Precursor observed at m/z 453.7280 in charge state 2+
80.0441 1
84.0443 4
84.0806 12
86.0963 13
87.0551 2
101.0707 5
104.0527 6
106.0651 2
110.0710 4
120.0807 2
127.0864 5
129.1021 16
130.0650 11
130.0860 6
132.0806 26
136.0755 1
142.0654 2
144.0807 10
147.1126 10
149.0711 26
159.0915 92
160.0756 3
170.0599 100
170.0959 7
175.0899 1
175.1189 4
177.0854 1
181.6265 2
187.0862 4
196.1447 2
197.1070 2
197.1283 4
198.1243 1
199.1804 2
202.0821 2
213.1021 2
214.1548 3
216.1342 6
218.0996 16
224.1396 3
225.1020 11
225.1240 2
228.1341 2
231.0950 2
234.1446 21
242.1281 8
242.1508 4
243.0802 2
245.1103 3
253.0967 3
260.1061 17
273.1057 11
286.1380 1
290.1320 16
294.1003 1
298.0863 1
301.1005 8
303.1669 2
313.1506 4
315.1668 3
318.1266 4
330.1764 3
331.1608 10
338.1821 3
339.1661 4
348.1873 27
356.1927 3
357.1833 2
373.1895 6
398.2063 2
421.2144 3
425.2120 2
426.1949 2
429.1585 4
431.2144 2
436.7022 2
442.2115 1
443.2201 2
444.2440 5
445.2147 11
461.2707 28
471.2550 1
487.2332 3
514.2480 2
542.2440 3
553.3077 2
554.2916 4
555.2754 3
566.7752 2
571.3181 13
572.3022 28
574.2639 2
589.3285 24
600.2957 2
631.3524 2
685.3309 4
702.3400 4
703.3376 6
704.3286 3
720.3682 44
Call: WMQLNSK
Probability: 99%
Also possible: none
Chemical formula: C40H63N11O11S; Mass error: -1.6 ppm; Share of listed intensity explained: 56%; Cleavages seen: 6 of 6; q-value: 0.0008; Order taken from the database: none
Labelled peaks:
m/z 84.0443: immonium Q-17
m/z 84.0806: immonium K-17
m/z 86.0963: immonium L/I
m/z 87.0551: immonium N
m/z 101.0707: immonium Q
m/z 104.0527: immonium M
m/z 129.1021: y1-18
m/z 130.0860: y1-17
m/z 147.1126: y1
m/z 159.0915: immonium W
m/z 202.0821: int. NS
m/z 214.1548: int. QL-28
m/z 216.1342: y2-18
m/z 228.1341: int. LN
m/z 234.1446: y2
m/z 242.1508: int. QL
m/z 260.1061: int. MQ
m/z 290.1320: a2
m/z 315.1668: int. LNS
m/z 318.1266: b2
m/z 330.1764: y3-18
m/z 331.1608: y3-17
m/z 348.1873: y3
m/z 356.1927: int. QLN
m/z 373.1895: int. MQL
m/z 429.1585: b3-17
m/z 444.2440: y4-17
m/z 445.2147: precursor-17^2+
m/z 461.2707: y4
m/z 487.2332: int. MQLN
m/z 542.2440: b4-17
m/z 571.3181: y5-18
m/z 572.3022: y5-17
m/z 589.3285: y5
m/z 703.3376: y6-17
m/z 720.3682: y6

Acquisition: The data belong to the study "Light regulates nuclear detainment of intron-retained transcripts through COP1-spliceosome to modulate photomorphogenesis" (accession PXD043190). Derived from Arabidopsis thaliana. Conditions of this sample: genotype: DCS3 overexpression (HA tag); treatment: immunoprecipitation bait DCS3 (HA tag). The proteins underwent trypsin digestion. Instrument: Orbitrap Fusion; fragmentation: HCD.